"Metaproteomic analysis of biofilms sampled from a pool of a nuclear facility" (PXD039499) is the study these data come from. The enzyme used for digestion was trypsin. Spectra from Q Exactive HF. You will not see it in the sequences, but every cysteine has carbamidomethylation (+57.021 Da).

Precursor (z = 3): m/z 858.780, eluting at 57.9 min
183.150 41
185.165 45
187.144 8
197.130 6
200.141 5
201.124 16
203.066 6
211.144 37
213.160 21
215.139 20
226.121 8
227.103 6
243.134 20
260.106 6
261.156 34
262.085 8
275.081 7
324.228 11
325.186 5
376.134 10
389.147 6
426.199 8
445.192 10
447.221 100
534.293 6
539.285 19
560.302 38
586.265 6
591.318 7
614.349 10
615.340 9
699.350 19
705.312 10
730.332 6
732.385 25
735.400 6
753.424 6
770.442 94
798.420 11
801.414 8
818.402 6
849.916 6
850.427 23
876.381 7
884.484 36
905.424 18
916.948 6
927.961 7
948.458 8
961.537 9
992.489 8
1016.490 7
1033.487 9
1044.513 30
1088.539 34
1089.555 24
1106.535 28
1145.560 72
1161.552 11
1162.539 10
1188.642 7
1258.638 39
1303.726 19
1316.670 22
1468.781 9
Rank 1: LVEGYGLSEASPIITCNPIIGENK (uncertain); or LVEGYGLSEASPIITCNPLIGENK (uncertain)
Measured neutral mass: 2573.318 Da
Labelled peaks (top candidate): 183.150 = PI-CO internal; 185.165 = a2; 187.144 = IT-CO internal; 197.130 = IT-H2O internal; 201.124 = LS internal; 211.144 = PI internal; 213.160 = b2; 215.139 = IT internal; 261.156 = y2; 262.085 = TC internal; 275.081 = CN internal; 324.228 = PII internal; 325.186 = NPI internal; 447.221 = y4; 560.302 = y5; 699.350 = PIITCN internal; 732.385 = b7; 753.424 = y7-NH3; 770.442 = y7; 801.414 = b8-H2O; 884.484 = y8; 948.458 = b9; 1044.513 = y9; 1088.539 = y20++; 1106.535 = b11; 1145.560 = y10; 1258.638 = y11; 1316.670 = b13; 1468.781 = y13